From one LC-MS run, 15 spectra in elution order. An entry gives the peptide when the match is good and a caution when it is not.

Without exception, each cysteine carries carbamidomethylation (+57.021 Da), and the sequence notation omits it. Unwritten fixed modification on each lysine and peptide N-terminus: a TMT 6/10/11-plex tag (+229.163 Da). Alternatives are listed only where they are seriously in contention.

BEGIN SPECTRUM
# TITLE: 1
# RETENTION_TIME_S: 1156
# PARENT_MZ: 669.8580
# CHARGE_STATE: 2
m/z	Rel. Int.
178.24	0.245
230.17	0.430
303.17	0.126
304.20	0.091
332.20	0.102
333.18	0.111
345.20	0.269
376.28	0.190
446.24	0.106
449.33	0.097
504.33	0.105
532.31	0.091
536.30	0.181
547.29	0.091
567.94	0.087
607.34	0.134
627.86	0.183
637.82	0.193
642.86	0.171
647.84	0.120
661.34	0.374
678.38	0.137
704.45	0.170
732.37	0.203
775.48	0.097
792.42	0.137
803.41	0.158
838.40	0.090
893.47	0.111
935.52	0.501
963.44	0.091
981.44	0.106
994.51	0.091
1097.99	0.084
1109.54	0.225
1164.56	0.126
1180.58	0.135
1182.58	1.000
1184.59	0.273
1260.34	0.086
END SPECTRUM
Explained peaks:
cleaved tag 230.17
b1 345.20
y1 376.28
b2 446.24
y2 536.30
b3 547.29
y3 607.34
b4 661.34
y4 678.38
b5 732.37
y5 792.42
b6 803.41
y6 893.47
b7 963.44
y7 994.51
Assignment: DTTNAACK
Chance of being right: 0.99
Modified residues: only the fixed ones; Monoisotopic mass: 1337.7015 Da; Error: -0.0 ppm; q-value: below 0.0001; Residues the ladder does not order: none

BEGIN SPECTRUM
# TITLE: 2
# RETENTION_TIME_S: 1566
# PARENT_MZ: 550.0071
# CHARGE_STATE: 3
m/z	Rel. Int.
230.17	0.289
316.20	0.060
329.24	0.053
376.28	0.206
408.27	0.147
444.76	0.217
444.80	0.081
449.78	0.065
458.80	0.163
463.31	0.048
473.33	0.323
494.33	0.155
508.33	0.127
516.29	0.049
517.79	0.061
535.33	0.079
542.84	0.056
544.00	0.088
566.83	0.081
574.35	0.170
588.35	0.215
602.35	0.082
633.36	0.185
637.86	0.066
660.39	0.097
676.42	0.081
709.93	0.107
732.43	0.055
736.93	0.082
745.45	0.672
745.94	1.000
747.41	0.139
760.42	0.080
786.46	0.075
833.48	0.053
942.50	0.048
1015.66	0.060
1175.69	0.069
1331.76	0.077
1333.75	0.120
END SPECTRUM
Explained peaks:
cleaved tag 230.17
b1 329.24
y1 376.28
b3(2+) 408.27
b4(2+) 458.80
y2 473.33
b5(2+) 508.33
prec-H2O(3+) 544.00
b6(2+) 588.35
y3 633.36
y7(2+) 660.39
y4 732.43
y5 833.48
b5 1015.66
b6 1175.69
Assignment: VKETVCPK
Chance of being right: 0.99
Modified residues: only the fixed ones; Monoisotopic mass: 1646.9998 Da; Error: -0.2 ppm; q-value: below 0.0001; Residues the ladder does not order: K2-E3

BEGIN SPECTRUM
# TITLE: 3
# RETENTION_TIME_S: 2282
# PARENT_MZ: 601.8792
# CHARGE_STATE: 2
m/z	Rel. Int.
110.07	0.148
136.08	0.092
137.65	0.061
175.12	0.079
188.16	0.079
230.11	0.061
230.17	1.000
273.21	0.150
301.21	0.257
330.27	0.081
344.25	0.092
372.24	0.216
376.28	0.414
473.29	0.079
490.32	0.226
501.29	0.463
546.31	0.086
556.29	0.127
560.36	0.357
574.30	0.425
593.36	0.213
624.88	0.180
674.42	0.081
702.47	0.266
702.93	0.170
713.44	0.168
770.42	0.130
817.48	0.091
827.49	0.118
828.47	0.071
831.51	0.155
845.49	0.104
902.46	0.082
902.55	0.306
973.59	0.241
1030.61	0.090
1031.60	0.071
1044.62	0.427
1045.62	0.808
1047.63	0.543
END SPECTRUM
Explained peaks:
cleaved tag 230.17
a1 273.21
b1 301.21
a2 344.25
b2 372.24
y1 376.28
a3 473.29
y2 490.32
b3 501.29
prec-NH3(2+) 593.36
y4 702.47
b5 713.44
y5 831.51
y6 902.55
Assignment: AAEVLNK
Chance of being right: 0.99
Modified residues: only the fixed ones; Monoisotopic mass: 1201.7436 Da; Error: +0.2 ppm; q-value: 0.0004; Residues the ladder does not order: V4-L5

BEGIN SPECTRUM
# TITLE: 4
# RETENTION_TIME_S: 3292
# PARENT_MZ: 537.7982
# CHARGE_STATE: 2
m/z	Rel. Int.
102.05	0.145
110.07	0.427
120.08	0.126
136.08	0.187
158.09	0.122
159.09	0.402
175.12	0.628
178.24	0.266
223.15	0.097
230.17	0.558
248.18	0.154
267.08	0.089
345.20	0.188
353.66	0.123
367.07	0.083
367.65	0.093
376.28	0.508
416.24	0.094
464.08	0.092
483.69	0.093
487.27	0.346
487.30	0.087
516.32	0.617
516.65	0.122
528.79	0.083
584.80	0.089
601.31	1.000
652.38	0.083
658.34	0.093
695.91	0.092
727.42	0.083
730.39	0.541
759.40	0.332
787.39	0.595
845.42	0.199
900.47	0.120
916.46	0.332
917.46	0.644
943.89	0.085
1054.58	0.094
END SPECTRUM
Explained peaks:
y1-NH3 158.09
W immonium 159.09
y1 175.12
cleaved tag 230.17
b1 345.20
b2 416.24
b3 487.27
prec-H2O(2+) 528.79
b4 601.31
y6 730.39
a5 759.40
b5 787.39
b6 900.47
Assignment: DAANWLR
Chance of being right: 0.99
Modified residues: only the fixed ones; Monoisotopic mass: 1073.5821 Da; Error: -0.2 ppm; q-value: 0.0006; Residues the ladder does not order: none

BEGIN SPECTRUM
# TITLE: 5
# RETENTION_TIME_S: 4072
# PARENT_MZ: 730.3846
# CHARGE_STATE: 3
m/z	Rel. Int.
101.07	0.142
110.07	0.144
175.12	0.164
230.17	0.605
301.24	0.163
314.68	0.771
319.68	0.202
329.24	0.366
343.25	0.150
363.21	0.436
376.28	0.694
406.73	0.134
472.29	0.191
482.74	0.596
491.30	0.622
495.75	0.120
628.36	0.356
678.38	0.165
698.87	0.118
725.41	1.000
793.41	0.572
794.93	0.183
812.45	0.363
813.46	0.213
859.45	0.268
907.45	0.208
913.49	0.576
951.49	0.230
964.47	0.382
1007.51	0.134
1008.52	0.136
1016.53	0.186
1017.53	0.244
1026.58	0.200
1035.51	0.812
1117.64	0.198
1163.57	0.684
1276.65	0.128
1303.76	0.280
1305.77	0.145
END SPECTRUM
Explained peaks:
Q immonium 101.07
H immonium 110.07
cleaved tag 230.17
a1 301.24
y3(2+) 314.68
b1 329.24
y4(2+) 363.21
y1 376.28
y5(2+) 406.73
y2 491.30
y3 628.36
b3 678.38
y11(2+) 698.87
y4 725.41
b4 793.41
y5 812.45
b5 907.45
y6 913.49
b6 964.47
a7 1007.51
a7 13C 1008.52
y7 1026.58
b7 1035.51
b8 1163.57
b9 1276.65
Assignment: VYWDNGAQITSPHDK
Chance of being right: 0.99
Modified residues: only the fixed ones; Monoisotopic mass: 2188.1319 Da; Error: +0.0 ppm; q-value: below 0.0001; Residues the ladder does not order: Y2-W3

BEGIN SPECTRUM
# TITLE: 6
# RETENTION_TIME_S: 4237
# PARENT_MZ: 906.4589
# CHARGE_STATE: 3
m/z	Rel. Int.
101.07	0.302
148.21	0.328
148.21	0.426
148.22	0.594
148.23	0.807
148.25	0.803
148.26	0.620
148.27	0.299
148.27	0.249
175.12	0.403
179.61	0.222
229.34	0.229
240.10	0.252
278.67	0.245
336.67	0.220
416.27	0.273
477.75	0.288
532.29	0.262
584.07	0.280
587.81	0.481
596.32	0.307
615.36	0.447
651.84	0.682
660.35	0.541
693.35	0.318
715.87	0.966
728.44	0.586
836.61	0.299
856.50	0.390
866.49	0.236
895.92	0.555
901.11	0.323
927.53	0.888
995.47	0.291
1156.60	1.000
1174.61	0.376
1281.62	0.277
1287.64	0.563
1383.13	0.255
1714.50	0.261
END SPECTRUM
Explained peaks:
Q immonium 101.07
y1 175.12
b8(2+) 587.81
y5 615.36
b9(2+) 651.84
b10(2+) 715.87
y6 728.44
y7 856.50
b13(2+) 895.92
y8 927.53
b15(2+) 995.47
y10 1156.60
b8 1174.61
y11 1287.64
Assignment: EREMVATQQQMNDAQLALQQR
Chance of being right: 0.90
Modified residues: only the fixed ones; Monoisotopic mass: 2716.3588 Da; Error: -1.4 ppm; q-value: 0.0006; Residues the ladder does not order: E1-Q8, N12-D13, A17-Q20

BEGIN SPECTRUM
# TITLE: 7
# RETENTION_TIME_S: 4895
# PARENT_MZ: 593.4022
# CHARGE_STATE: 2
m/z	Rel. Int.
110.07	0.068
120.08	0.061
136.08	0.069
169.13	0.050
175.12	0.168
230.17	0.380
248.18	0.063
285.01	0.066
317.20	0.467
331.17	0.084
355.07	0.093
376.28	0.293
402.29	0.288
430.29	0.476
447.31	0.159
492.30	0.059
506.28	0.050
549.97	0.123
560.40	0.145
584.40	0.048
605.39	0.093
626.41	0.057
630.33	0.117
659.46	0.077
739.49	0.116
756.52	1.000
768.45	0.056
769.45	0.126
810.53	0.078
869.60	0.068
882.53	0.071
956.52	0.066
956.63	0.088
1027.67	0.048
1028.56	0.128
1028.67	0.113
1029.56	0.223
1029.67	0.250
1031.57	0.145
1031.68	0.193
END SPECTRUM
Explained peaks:
cleaved tag 230.17
b1 317.20
y1 376.28
a2 402.29
b2 430.29
y2 447.31
y3 560.40
prec-H2O(2+) 584.40
b4 626.41
y4 659.46
b5 739.49
y5 756.52
b6 810.53
y6 869.60
Assignment: SIPVLAK
Chance of being right: 0.99
Modified residues: only the fixed ones; Monoisotopic mass: 1184.7898 Da; Error: +0.0 ppm; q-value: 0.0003; Residues the ladder does not order: none

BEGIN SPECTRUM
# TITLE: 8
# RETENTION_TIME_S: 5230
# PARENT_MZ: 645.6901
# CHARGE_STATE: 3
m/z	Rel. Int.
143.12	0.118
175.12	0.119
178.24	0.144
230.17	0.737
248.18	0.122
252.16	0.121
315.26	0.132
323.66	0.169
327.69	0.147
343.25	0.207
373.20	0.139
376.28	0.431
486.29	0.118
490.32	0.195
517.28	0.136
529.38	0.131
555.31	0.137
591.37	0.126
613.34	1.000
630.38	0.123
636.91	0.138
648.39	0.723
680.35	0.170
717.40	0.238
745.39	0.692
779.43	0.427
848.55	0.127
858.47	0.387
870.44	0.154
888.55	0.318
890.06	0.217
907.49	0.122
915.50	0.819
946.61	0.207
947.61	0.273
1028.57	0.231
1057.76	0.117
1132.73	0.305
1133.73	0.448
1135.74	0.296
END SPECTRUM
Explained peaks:
cleaved tag 230.17
y1 376.28
b3 486.29
y2 490.32
y3 591.37
y4-H2O 630.38
y4 648.39
a5 717.40
b5 745.39
y5 779.43
b6 858.47
y6 907.49
b7 915.50
b8 1028.57
Assignment: AGQCVIGLQMGTNK
Chance of being right: 0.99
Modified residues: only the fixed ones; Monoisotopic mass: 1934.0483 Da; Error: +0.1 ppm; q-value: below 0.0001; Residues the ladder does not order: A1-Q3, C4-V5

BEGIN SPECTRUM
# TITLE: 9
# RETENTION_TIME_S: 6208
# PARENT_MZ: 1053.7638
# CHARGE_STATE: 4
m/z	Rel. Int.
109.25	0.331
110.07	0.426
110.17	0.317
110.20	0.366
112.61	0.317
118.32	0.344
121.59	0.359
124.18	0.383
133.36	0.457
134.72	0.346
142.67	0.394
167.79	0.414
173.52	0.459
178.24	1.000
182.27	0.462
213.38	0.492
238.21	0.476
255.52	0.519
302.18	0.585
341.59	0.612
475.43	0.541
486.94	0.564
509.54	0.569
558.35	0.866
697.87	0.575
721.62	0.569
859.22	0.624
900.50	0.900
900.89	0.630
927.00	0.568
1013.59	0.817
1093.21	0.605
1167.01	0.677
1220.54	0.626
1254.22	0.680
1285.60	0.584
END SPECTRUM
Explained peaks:
H immonium 110.07
b4 558.35
b7 900.50
y15(2+) 900.89
b8 1013.59
Assignment: SAAVINDLHGEGPPPPVPPAEHPNPCLPGYEPDEQER
Chance of being right: 0.60

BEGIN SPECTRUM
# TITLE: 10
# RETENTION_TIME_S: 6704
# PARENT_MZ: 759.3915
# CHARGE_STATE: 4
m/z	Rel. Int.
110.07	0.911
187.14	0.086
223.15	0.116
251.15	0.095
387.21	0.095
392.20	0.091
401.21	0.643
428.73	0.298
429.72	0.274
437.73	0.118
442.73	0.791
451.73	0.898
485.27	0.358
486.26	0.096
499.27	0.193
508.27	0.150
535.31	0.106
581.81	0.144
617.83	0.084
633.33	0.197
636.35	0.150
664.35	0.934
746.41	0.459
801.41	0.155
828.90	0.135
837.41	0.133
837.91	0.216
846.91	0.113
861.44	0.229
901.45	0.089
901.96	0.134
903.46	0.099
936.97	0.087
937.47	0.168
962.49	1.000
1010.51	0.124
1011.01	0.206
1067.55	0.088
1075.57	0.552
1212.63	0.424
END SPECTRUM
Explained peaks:
H immonium 110.07
internal LH-CO 223.15
internal LH 251.15
b5-H2O(2+) 392.20
b5(2+) 401.21
b6-H2O(2+) 442.73
b6(2+) 451.73
b7-H2O(2+) 499.27
b7(2+) 508.27
b3 535.31
b8(2+) 581.81
y6 633.33
a4 636.35
b4 664.35
y7 746.41
b5 801.41
y8 861.44
y17(2+) 901.45
y17(2+) 13C 901.96
y18(2+) 936.97
y18(2+) 13C 937.47
y9 962.49
y19(2+) 1010.51
y19(2+) 13C 1011.01
y10 1075.57
y11 1212.63
Assignment: FASEHTIFASNTSSLHITDIANATTR
Chance of being right: 0.99
Modified residues: only the fixed ones; Monoisotopic mass: 3033.5359 Da; Error: +0.3 ppm; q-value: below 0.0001; Residues the ladder does not order: F1-S3, S10-L15, A21-R26

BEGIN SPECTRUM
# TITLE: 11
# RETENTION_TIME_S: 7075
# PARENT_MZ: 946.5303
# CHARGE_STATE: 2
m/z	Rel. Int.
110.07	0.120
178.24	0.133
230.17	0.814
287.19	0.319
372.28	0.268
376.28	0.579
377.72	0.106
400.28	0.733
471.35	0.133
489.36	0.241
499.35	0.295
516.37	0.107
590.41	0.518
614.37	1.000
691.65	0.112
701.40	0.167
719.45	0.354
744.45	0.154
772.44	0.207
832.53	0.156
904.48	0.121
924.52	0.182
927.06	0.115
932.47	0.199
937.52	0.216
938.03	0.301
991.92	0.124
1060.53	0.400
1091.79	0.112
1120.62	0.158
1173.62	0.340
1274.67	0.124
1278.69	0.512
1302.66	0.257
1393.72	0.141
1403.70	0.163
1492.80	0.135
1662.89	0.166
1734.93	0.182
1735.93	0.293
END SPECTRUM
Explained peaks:
cleaved tag 230.17
b1 287.19
a2 372.28
y1 376.28
b2 400.28
a3 471.35
y2 489.36
b3 499.35
y3 590.41
b4 614.37
b5 701.40
y4 719.45
a6 744.45
b6 772.44
y5 832.53
b7 932.47
prec-H2O(2+) 937.52
prec-NH3(2+) 938.03
b8 1060.53
y7 1120.62
b9 1173.62
a10 1274.67
y9 1278.69
b10 1302.66
y10 1393.72
b11 1403.70
y11 1492.80
Assignment: GLVDSACQLETLK
Chance of being right: 0.99
Modified residues: only the fixed ones; Monoisotopic mass: 1891.0490 Da; Error: -1.6 ppm; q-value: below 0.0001; Residues the ladder does not order: none

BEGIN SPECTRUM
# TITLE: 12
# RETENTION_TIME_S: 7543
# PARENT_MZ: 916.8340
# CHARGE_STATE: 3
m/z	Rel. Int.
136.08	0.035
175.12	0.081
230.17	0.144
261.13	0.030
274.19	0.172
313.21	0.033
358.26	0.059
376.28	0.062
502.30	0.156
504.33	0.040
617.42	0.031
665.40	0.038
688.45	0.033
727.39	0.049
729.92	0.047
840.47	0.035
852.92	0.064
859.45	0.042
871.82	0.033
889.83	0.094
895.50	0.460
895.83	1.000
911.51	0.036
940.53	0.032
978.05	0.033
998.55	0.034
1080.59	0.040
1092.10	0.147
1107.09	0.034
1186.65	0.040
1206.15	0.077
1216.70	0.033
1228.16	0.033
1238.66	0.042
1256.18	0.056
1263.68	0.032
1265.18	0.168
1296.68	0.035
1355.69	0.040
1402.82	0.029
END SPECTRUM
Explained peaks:
y1 175.12
cleaved tag 230.17
y2 274.19
y4 502.30
y9(2+) 665.40
b5-CH4SO 727.39
y10(2+) 729.92
b6-CH4SO 840.47
y7 859.45
prec-CH4SO(3+) 895.50
prec-CH4SO(3+) 13C 895.83
b7-CH4SO 911.51
b8-CH4SO 998.55
y19(2+) 1186.65
y8 1216.70
b11-CH4SO 1355.69
Assignment: M(ox)VNSNLASVEELKEIDVEVR
Chance of being right: 0.90
Modified residues: oxidation on M1; Monoisotopic mass: 2747.4781 Da; Error: +0.8 ppm; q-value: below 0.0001; Residues the ladder does not order: V2-E10, E14-D16, V17-E18

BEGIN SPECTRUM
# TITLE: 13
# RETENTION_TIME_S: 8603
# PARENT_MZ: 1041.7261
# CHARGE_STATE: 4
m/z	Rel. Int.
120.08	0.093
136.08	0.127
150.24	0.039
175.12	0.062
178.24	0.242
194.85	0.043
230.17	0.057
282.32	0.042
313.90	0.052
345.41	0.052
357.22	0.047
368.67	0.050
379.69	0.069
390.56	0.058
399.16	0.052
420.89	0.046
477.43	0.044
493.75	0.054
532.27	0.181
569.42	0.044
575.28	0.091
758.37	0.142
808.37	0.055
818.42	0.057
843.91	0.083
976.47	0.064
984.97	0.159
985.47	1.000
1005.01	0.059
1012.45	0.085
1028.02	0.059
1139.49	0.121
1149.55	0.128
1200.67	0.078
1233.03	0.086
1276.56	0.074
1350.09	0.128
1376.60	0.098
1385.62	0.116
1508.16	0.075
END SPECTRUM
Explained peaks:
F immonium 120.08
Y immonium 136.08
y1 175.12
cleaved tag 230.17
b3 532.27
b5 758.37
y7 808.37
y9 1012.45
y21(2+) 1139.49
b8 1149.55
y26-NH3(2+) 1376.60
y28(2+) 1508.16
Assignment: AACPELDYFVAFSSVSCGRGNAGQTNYGFANSTMER
Chance of being right: 0.60

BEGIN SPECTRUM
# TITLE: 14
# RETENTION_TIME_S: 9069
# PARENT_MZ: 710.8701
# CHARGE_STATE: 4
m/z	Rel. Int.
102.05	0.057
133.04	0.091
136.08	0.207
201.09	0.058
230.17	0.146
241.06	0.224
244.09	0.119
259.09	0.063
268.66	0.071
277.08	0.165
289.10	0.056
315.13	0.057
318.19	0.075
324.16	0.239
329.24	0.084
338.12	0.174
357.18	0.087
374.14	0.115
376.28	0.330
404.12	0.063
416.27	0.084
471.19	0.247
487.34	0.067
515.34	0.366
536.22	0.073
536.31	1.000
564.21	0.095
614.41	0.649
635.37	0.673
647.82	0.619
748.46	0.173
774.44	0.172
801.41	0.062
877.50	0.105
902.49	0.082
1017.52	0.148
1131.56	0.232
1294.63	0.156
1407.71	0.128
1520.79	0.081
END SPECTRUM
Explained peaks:
E immonium 102.05
C(cam) immonium 133.04
Y immonium 136.08
internal AE 201.09
cleaved tag 230.17
internal QD 244.09
internal EE 259.09
y2(2+) 268.66
internal CQ 289.10
internal QDA 315.13
y3(2+) 318.19
b1 329.24
internal IQD 357.18
y1 376.28
internal CQD 404.12
b2 416.27
a3 487.34
b3 515.34
y2 536.31
b4 614.41
y3 635.37
y4 748.46
b5 774.44
y5 877.50
b6 902.49
b7 1017.52
b8 1131.56
b9 1294.63
b10 1407.71
b11 1520.79
Assignment: VSVVCQDNYIIQDAEEIVCK
Chance of being right: 0.99
Modified residues: only the fixed ones; Monoisotopic mass: 2839.4502 Da; Error: +0.4 ppm; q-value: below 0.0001; Residues the ladder does not order: Q12-E15

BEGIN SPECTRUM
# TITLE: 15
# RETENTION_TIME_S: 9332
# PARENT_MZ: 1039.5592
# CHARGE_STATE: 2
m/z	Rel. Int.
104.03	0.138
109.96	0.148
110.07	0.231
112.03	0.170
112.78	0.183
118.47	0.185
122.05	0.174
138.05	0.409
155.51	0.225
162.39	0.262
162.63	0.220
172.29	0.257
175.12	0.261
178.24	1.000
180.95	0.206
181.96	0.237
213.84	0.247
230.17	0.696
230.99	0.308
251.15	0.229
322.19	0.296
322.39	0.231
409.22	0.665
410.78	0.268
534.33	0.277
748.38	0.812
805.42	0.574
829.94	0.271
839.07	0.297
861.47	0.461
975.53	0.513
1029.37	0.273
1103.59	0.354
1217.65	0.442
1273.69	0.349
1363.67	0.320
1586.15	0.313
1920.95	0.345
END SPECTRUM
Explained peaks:
y1 175.12
cleaved tag 230.17
y2 322.19
y3 409.22
a3 534.33
b5 748.38
y7 805.42
b6 861.47
y9 975.53
b8 1103.59
y11 1217.65
b10 1273.69
Assignment: QGFGELLEAVPLADSFR
Chance of being right: 0.90
Modified residues: only the fixed ones; Monoisotopic mass: 2077.1047 Da; Error: -0.4 ppm; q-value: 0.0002; Residues the ladder does not order: Q1-E5, L7-E8, A9-V10, P11-D14

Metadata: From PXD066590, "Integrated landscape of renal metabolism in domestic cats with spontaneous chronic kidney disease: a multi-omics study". The biological material was derived from Felis catus. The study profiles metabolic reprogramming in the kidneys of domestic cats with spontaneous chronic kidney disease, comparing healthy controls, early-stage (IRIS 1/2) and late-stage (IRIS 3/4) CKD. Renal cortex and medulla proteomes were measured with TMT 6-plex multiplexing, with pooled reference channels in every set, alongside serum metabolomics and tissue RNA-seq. enzyme=trypsin. The mass spectrometer used for acquisition was Orbitrap Fusion Lumos.